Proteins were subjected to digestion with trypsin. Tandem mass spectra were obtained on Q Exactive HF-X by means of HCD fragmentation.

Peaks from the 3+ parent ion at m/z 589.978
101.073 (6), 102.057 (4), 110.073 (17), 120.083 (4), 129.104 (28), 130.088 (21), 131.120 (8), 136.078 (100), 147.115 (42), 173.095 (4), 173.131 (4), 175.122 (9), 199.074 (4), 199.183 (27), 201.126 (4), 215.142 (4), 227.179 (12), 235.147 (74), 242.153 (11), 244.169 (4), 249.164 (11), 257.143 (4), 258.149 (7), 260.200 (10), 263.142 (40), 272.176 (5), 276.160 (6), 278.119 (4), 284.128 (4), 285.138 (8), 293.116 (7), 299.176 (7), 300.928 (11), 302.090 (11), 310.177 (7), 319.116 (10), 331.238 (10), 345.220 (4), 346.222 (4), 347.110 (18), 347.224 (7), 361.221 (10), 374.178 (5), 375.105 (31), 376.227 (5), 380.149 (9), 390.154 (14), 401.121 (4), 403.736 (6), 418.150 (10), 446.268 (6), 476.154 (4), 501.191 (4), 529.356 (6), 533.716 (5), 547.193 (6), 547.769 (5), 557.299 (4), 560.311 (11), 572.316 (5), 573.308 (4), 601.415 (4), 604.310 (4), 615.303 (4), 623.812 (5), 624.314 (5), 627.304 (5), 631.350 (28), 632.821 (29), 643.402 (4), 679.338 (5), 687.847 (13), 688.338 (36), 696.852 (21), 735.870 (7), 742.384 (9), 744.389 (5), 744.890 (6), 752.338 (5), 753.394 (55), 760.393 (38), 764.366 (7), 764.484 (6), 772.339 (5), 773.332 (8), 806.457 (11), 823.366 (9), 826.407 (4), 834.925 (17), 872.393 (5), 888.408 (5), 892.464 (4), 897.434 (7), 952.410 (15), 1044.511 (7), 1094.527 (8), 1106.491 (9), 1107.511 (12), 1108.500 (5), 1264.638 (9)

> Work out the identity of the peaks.
mz,ion
101.073,Imm-Q
102.057,Imm-E
110.073,Imm-H
129.104,y1-H2O
130.088,y1-NH3
136.078,Imm-Y
147.115,y1
173.131,internal LS-CO
201.126,internal LS
235.147,a2
242.153,internal LQ
258.149,y2-H2O
263.142,b2
276.160,y2
293.116,internal YE
299.176,internal LQG
374.178,y6-NH3++
376.227,b3
547.769,y9++
604.310,y10++
623.812,y11-H2O++
624.314,y11-NH3++
627.304,y5
632.821,y11++
687.847,y12-H2O++
688.338,y12-NH3++
696.852,y12++
753.394,y13++
764.366,y6
826.407,y14-NH3++
834.925,y14++
892.464,y7
1094.527,y9
1264.638,y11

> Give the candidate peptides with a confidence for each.
VYLQGLSDKHSTYEK, secure